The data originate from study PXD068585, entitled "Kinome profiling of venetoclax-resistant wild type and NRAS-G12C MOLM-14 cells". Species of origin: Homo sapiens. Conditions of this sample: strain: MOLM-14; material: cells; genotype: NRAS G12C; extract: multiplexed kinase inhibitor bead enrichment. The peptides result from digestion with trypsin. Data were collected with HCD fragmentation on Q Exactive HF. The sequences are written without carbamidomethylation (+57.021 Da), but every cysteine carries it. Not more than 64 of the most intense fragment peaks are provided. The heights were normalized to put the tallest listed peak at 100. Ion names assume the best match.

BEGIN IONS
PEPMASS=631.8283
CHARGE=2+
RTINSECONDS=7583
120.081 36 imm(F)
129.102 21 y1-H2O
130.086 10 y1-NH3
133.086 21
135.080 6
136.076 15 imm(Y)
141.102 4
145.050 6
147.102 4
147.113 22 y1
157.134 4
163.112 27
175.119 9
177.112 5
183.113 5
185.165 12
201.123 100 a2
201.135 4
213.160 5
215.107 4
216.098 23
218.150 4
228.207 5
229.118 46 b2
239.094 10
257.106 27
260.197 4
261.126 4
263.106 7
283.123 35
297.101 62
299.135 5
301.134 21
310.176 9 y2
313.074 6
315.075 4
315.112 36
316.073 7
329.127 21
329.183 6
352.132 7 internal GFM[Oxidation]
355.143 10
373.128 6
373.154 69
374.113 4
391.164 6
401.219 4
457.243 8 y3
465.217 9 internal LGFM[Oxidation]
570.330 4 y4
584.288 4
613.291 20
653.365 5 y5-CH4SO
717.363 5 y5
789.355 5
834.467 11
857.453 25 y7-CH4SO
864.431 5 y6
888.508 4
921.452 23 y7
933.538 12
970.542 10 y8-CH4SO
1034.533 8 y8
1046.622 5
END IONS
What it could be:
#1 DLLGFM[Oxidation]LFYK, 0.99
PTMs: oxidation on M6
Calculated mass: 1261.6417 Da
Precursor mass error: +0.3 ppm
Backbone bonds with an ion: 8 of 9
From protein: Insulin receptor (INSR, P06213)
Position in protein: 526-535
Organism: Homo sapiens
Precursor neutral mass: 1261.642 Da